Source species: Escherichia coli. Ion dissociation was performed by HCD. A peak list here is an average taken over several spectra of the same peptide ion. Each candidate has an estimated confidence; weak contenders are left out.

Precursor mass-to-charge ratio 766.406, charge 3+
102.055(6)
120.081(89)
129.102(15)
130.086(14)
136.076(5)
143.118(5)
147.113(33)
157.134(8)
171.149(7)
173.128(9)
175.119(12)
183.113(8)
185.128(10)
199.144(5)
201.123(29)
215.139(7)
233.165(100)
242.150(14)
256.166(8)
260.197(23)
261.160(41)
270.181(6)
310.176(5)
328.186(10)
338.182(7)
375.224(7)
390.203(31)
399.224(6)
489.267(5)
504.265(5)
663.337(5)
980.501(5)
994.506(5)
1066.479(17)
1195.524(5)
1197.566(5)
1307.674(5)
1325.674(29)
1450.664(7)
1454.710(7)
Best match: FIEVVAALEPTFGGINLEDIK with a sodium ion in place of a proton (+21.982 Da); the site is not settled
Posterior probability: 0.90
Other possibilities: n/a
Protein match: NADP-dependent malic enzyme (maeB, P76558) | Species: Escherichia coli
Assigned peaks: 147.113 (y(1) +K); 260.197 (y(2) +I); 375.224 (y(3) +D); 504.265 (y(4) +E); 1454.710 (y(13)); 261.160 (b(2) +FI); 390.203 (b(3) +E); 489.267 (b(4) +V); 129.102 (y(1)-18); 130.086 (y(1)-17); 233.165 (a(2)); 157.134 (int AL-28); 171.149 (int VV-28); 185.128 (int AL); 199.144 (int VV); 242.150 (int VAA); 256.166 (int AAL); 270.181 (int VVA); 310.176 (int EVV-18); 328.186 (int EVV); 399.224 (int EVVA); 102.055 (imm(E)); 120.081 (imm(F))